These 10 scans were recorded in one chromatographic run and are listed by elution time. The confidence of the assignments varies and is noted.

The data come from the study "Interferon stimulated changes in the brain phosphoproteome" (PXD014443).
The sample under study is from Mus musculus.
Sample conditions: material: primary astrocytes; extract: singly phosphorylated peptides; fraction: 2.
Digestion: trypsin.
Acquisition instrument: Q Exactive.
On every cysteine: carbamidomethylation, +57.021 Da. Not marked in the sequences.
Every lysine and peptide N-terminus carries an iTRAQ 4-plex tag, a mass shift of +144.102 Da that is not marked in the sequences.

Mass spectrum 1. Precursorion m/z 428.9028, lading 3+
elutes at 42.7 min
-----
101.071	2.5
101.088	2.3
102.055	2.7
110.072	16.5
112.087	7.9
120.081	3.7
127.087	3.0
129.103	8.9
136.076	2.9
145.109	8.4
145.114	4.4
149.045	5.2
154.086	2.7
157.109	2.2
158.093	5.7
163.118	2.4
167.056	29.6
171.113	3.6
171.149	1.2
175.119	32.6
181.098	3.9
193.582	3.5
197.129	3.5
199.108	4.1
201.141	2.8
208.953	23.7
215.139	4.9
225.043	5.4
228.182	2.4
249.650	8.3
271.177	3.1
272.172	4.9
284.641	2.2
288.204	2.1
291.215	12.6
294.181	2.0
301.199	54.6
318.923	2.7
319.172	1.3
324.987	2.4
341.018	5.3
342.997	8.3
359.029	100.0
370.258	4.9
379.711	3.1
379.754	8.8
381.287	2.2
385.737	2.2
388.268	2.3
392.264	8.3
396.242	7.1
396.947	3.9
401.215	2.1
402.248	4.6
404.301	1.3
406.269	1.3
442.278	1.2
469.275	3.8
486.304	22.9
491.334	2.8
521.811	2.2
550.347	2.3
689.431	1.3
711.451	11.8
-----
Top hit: QRS[Phospho]PTVTK - 90%
Molecular formula: C46[13C]6H94N15[15N]2O18P; Precursor error: +1.8 ppm; Bond coverage: 5 of 7; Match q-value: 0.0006
Assignments: 101.07 imm(Q), 112.09 imm(R-NH3), 145.11 tag ion, 215.14 b(2)^2, 249.65 b(3)-H3PO4^2, 291.22 y(1), 392.26 y(2), 396.24 prec-H3PO4^3, 491.33 y(3), 689.43 y(5)

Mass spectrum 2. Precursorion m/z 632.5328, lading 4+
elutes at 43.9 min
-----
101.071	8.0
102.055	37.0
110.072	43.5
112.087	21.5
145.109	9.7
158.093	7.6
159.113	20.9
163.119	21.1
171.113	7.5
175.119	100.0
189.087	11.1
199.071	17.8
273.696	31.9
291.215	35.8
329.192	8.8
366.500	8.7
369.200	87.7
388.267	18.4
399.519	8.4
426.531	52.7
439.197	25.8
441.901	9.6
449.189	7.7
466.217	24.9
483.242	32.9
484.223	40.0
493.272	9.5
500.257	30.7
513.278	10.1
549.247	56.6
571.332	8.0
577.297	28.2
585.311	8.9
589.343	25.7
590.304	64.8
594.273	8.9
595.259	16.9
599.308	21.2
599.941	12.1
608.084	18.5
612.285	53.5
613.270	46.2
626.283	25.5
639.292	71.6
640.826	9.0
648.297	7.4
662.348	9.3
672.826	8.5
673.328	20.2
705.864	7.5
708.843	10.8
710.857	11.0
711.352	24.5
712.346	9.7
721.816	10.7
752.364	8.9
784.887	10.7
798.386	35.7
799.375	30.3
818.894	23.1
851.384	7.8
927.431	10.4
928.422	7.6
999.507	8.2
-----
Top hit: RNS[Phospho]RTEEPTM[Oxidation]ASESVENGHR - 55%; or RNSRT[Phospho]EEPTM[Oxidation]ASESVENGHR - 40%
Positional isomers that this scan does not fully resolve.
Assignments under the best match: 102.06 imm(E), 110.07 imm(H), 112.09 imm(R-NH3), 145.11 tag ion, 158.09 y(1)-NH3, 175.12 y(1), 366.50 b(7)^3, 369.20 y(3), 466.22 y(4)-NH3, 483.24 y(4), 500.26 b(7)-H3PO4^2, 549.25 b(7)^2, 594.27 y(5)-H2O, 595.26 y(5)-NH3, 599.31 b(9)-H3PO4^2, 612.29 y(5), 648.30 b(9)^2, 672.83 b(10)-H3PO4^2, 711.35 y(6), 721.82 b(10)^2, 798.39 y(7), 927.43 y(8), 999.51 b(7)-H3PO4

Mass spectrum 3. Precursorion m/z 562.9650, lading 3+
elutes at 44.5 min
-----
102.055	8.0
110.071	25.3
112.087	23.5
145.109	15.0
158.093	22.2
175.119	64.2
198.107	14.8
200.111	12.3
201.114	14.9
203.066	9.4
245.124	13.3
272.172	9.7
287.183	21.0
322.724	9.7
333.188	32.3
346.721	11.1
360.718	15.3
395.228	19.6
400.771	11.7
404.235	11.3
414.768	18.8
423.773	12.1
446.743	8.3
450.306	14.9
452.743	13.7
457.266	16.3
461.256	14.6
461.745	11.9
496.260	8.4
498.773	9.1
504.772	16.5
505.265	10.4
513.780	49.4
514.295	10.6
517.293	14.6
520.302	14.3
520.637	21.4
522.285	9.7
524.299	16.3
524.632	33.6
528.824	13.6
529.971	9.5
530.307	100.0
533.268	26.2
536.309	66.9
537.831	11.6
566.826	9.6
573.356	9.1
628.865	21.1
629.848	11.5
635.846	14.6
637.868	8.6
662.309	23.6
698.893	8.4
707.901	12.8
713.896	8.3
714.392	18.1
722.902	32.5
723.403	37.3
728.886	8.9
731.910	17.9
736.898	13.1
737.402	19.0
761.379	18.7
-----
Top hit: RSS[Phospho]VKVEAEASR - 65%; or RS[Phospho]SVKVEAEASR - 35%
Positional isomers that this scan does not fully resolve.
Assignments under the best match: 102.06 imm(E), 112.09 imm(R-NH3), 145.11 tag ion, 158.09 y(1)-NH3, 175.12 y(1), 245.12 y(2)-NH3, 333.19 y(3), 414.77 b(5)-H3PO4^2, 457.27 b(3)-H3PO4, 517.29 y(8)^2, 528.82 b(7)-H3PO4^2, 530.31 prec-H3PO4^3, 533.27 y(5), 566.83 y(9)^2, 628.87 b(9)-H3PO4^2, 662.31 y(6), 707.90 b(11)-H3PO4^2, 761.38 y(7)

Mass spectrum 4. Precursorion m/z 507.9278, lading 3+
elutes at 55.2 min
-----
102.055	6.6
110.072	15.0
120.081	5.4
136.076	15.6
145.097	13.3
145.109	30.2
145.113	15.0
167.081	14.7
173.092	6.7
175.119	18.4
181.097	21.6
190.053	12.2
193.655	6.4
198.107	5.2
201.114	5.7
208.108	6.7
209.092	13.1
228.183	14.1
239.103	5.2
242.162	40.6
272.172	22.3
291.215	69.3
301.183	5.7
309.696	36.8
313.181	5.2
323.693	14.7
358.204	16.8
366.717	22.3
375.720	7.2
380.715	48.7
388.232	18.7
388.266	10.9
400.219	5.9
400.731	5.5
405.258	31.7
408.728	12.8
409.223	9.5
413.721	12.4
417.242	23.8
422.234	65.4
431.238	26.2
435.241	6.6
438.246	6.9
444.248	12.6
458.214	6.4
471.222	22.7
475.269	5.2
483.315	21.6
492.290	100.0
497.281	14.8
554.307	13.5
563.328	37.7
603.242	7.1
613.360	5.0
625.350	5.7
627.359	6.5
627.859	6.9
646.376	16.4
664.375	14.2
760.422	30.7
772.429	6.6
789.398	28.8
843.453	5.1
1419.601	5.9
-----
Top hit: RLS[Phospho]YNTASNK - 99%
Molecular formula: C56[13C]6H105N18[15N]2O22P; Precursor error: +1.6 ppm; Bond coverage: 5 of 9; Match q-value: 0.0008
Assignments: 136.08 imm(Y), 145.10 int(TA-CO), 145.11 tag ion, 173.09 int(TA), 242.16 b(3)-H3PO4^2, 291.22 y(1), 323.69 b(4)-H3PO4^2, 380.72 b(5)-H3PO4^2, 388.23 y(2)-NH3, 405.26 y(2), 431.24 b(6)-H3PO4^2, 471.22 b(6)-H2O^2, 475.27 prec-H3PO4^3, 483.32 b(3)-H3PO4, 492.29 y(3), 563.33 y(4), 646.38 b(4)-H3PO4, 664.38 y(5), 760.42 b(5)-H3PO4

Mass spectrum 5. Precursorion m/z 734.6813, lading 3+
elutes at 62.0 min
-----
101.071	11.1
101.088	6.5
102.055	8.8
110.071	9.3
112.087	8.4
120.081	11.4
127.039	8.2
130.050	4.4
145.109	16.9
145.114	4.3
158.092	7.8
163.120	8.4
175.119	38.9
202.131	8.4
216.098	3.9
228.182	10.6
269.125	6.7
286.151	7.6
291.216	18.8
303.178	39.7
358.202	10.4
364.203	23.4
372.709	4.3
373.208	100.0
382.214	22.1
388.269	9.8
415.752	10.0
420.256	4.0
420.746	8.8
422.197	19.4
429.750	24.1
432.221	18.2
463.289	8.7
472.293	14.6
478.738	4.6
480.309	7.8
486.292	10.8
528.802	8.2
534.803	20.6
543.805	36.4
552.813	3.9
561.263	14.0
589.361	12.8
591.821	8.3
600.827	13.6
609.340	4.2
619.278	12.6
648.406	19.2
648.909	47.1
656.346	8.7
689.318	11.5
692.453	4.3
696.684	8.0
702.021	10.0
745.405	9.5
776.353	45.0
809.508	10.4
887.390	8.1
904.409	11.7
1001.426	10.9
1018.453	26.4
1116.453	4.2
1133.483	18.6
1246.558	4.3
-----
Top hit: GSS[Phospho]KDLLDNQSQEEQR - 50%; or GS[Phospho]SKDLLDNQSQEEQR - 50%
Positional isomers that this scan does not fully resolve.
Assignments under the best match: 101.07 imm(Q), 102.06 imm(E), 112.09 imm(R-NH3), 145.11 tag ion, 158.09 y(1)-NH3, 175.12 y(1), 202.13 b(1), 216.10 int(QS), 286.15 y(2)-NH3, 303.18 y(2), 373.21 b(5)-H3PO4^2, 422.20 b(5)^2, 429.75 b(6)-H3PO4^2, 432.22 y(3), 478.74 b(6)^2, 486.29 b(7)-H3PO4^2, 543.81 b(8)-H3PO4^2, 561.26 y(4), 600.83 b(9)-H3PO4^2, 689.32 y(5), 702.02 prec-H3PO4^3, 745.41 b(5)-H3PO4, 776.35 y(6), 887.39 y(7)-NH3, 904.41 y(7), 1001.43 y(8)-NH3, 1018.45 y(8), 1116.45 y(9)-NH3, 1133.48 y(9), 1246.56 y(10)

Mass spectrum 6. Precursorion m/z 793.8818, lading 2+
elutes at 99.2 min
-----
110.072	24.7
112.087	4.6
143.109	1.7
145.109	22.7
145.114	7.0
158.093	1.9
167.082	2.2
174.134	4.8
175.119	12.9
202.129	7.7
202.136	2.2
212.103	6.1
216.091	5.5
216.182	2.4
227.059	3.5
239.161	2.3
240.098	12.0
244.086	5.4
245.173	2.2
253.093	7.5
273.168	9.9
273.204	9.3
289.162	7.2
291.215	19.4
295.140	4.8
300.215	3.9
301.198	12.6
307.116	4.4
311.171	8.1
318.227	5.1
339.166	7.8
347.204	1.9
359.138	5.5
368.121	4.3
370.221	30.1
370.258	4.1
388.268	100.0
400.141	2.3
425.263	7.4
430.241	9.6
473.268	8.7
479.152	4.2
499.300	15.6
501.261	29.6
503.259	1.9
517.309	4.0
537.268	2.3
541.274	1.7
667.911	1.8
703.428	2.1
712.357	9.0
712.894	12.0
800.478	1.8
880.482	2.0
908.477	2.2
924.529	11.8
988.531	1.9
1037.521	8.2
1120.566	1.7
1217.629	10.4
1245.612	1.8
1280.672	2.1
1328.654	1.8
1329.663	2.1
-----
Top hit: GVS[Phospho]MPNM[Oxidation]LEPK - 99%
Molecular formula: C59[13C]6H112N15[15N]2O22PS2; Precursor error: +0.1 ppm; Bond coverage: 6 of 10; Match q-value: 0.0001
Assignments: 145.11 tag ion, 174.13 a(1), 202.13 b(1), 212.10 int(PN), 273.20 a(2), 291.22 y(1), 301.20 b(2), 359.14 int(PNM[Oxidation]), 370.22 b(3)-H3PO4, 370.26 y(2)-H2O, 388.27 y(2), 499.30 y(3)-H2O, 501.26 b(4)-H3PO4, 517.31 y(3), 712.36 b(6)-H3PO4, 924.53 y(7)-CH4SO, 988.53 y(7)

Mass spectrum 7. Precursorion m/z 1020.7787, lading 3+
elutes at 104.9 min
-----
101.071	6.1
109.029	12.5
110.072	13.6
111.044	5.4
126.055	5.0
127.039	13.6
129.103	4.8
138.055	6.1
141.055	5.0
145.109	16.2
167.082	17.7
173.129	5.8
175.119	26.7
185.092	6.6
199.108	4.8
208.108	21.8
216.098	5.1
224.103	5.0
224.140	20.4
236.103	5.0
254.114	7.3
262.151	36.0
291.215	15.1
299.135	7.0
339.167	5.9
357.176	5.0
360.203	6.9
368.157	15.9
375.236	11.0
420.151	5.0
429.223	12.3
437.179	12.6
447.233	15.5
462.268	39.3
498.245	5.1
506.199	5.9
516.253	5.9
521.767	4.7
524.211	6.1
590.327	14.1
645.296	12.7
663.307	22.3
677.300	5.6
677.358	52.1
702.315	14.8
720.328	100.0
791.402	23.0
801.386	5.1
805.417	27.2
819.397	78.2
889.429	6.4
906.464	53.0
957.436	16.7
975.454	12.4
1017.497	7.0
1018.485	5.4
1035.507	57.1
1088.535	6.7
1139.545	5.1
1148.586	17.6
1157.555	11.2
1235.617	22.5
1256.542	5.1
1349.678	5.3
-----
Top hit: SQSSEGVS[Phospho]SLSSS[Phospho]PSNSLETQSQSLSR - 25%; or SQSSEGVSS[Phospho]LSSS[Phospho]PSNSLETQSQSLSR - 20%; or SQSSEGVS[Phospho]SLS[Phospho]SSPSNSLETQSQSLSR - 5%; or SQSSEGVS[Phospho]SLSS[Phospho]SPSNSLETQSQSLSR - 5%
Positional isomers that this scan does not fully resolve.
Assignments under the best match: 101.07 imm(Q), 145.11 tag ion, 167.08 int(PS-H2O), 175.12 y(1), 185.09 int(PS), 216.10 int(QS), 262.15 y(2), 299.14 int(PSN), 360.20 b(2), 375.24 y(3), 429.22 b(3)-H2O, 447.23 b(3), 462.27 y(4), 516.25 b(4)-H2O, 590.33 y(5), 645.30 b(5)-H2O, 663.31 b(5), 677.36 y(6), 702.32 b(6)-H2O, 720.33 b(6), 791.40 a(7), 801.39 b(7)-H2O, 805.42 y(7), 819.40 b(7), 906.46 y(8), 975.45 b(9)-H3PO4, 1017.50 y(9)-H2O, 1018.49 y(9)-NH3, 1035.51 y(9), 1088.54 b(10)-H3PO4, 1148.59 y(10), 1235.62 y(11), 1349.68 y(12)

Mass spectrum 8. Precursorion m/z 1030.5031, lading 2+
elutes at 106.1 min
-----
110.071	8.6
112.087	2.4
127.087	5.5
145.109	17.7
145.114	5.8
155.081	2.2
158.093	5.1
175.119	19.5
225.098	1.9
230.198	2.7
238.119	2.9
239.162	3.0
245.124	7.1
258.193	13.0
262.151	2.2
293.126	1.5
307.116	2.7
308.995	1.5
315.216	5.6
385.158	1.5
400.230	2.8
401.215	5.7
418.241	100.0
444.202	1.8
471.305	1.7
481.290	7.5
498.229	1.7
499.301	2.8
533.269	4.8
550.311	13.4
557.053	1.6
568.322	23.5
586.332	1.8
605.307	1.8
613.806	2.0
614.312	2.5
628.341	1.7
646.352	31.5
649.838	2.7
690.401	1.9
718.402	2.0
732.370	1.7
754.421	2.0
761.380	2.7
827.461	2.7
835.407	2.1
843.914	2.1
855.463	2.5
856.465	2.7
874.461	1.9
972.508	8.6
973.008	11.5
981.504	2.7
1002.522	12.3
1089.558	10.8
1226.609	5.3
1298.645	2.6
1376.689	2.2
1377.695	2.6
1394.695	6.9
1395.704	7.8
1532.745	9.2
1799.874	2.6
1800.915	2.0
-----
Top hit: LGPSS[Phospho]PAHSGALDLDGVSR - 98%
Molecular formula: C81[13C]3H139N25[15N]O32P; Precursor error: +2.9 ppm; Bond coverage: 14 of 18; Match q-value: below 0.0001
Assignments: 110.07 imm(H), 112.09 imm(R-NH3), 127.09 int(GP-CO), 145.11 tag ion, 155.08 int(GP), 158.09 y(1)-NH3, 175.12 y(1), 225.10 int(HS), 230.20 a(1), 245.12 y(2)-NH3, 258.19 b(1), 262.15 y(2), 315.22 b(2), 400.23 y(4)-H2O, 401.22 y(4)-NH3, 418.24 y(4), 471.31 a(4), 481.29 b(4)-H2O, 499.30 b(4), 533.27 y(5), 568.32 b(5)-H3PO4, 613.81 y(12)^2, 614.31 y(12)^2 M+1, 628.34 y(6)-H2O, 646.35 y(6), 732.37 y(15)-H3PO4^2, 761.38 y(7), 874.46 y(8), 981.50 prec-H3PO4^2, 1002.52 y(10), 1089.56 y(11), 1226.61 y(12), 1376.69 y(14)-H2O, 1377.70 y(14)-H2O M+1, 1394.70 y(14), 1395.70 y(14) M+1

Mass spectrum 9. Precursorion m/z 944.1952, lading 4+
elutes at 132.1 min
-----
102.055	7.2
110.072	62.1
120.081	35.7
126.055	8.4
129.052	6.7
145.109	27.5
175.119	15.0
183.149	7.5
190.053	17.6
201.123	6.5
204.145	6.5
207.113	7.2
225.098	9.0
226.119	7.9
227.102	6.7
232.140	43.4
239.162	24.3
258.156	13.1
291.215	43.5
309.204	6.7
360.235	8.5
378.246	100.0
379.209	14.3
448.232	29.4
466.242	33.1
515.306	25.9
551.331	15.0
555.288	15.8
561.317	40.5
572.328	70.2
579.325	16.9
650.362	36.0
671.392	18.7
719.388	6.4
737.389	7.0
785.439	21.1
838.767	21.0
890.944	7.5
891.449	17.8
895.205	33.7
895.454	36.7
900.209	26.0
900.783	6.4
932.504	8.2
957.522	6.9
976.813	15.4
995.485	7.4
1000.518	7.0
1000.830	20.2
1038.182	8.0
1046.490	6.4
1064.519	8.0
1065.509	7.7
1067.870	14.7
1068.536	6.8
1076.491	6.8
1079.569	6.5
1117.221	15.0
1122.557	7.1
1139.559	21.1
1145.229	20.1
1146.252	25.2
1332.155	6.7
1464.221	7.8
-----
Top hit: SFSLASSGNS[Phospho]PISQRRPS[Phospho]QNAMSFFNVGHSK - 25%; or SFSLASSGNS[Phospho]PIS[Phospho]QRRPSQNAMSFFNVGHSK - 25%; or SFSLASSGNS[Phospho]PISQRRPSQNAMS[Phospho]FFNVGHSK - 25%; or SFSLASSGNSPIS[Phospho]QRRPS[Phospho]QNAMSFFNVGHSK - 5%
Positional isomers that this scan does not fully resolve.
Assignments under the best match: 110.07 imm(H), 120.08 imm(F), 145.11 tag ion, 201.12 int(SL), 204.15 a(1), 225.10 int(HS), 232.14 b(1), 258.16 y(3)^2, 291.22 y(1), 360.24 y(2)-H2O, 378.25 y(2), 379.21 b(2), 448.23 b(3)-H2O, 466.24 b(3), 515.31 y(3), 551.33 a(4), 561.32 b(4)-H2O, 572.33 y(4), 579.33 b(4), 650.36 b(5), 671.39 y(5), 719.39 b(6)-H2O, 737.39 b(6), 785.44 y(6), 932.50 y(7), 995.49 b(9), 1064.52 b(10)-H3PO4, 1079.57 y(8)

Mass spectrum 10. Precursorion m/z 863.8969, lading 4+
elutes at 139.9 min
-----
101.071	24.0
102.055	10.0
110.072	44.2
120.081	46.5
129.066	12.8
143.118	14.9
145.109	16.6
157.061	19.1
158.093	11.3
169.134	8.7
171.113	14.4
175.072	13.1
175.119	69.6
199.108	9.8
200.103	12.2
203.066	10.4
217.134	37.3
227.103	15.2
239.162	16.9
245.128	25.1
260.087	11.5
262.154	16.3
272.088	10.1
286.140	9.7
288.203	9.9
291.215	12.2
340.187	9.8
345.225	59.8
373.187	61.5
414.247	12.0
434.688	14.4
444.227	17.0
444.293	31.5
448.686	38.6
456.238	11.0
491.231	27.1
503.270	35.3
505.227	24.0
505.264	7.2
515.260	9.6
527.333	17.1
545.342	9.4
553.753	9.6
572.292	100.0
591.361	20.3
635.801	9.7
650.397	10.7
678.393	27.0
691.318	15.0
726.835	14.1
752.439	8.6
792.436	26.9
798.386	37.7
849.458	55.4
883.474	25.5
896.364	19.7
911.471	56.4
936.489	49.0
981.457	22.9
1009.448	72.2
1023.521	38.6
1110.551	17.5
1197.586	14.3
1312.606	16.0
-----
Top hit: RSDS[Phospho]PEIPFQAATGSSDGLDSSSSGNSFVGLR - 98%
Molecular formula: C138[13C]3H223N41[15N]O57P; Precursor error: -1.9 ppm; Bond coverage: 19 of 31; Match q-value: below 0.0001
Assignments: 101.07 imm(Q), 102.06 imm(E), 120.08 imm(F), 143.12 int(GL-CO), 145.11 tag ion, 157.06 int(SS-H2O), 158.09 y(1)-NH3, 171.11 int(GL), 175.07 int(SS), 175.12 y(1), 199.11 int(PE-CO), 200.10 int(QA), 203.07 int(SD), 217.13 int(PF-CO), 227.10 int(PE), 245.13 int(PF), 260.09 int(SDG), 286.14 int(DGL), 288.20 y(2), 340.19 int(PEI), 345.23 y(3), 373.19 int(PFQ), 444.23 int(PFQA), 444.29 y(4), 448.69 b(6)^2, 456.24 b(7)-H3PO4^2, 503.27 b(3), 505.23 b(7)^2, 515.26 int(PFQAA), 553.75 b(8)^2, 572.29 b(4)-H3PO4, 591.36 y(5), 678.39 y(6), 691.32 b(10)^2, 726.84 b(11)^2, 792.44 y(7), 798.39 b(6)-H3PO4, 849.46 y(8), 896.36 b(6), 911.47 b(7)-H3PO4, 936.49 y(9), 981.46 a(7), 1009.45 b(7), 1023.52 y(10), 1110.55 y(11), 1197.59 y(12), 1312.61 y(13)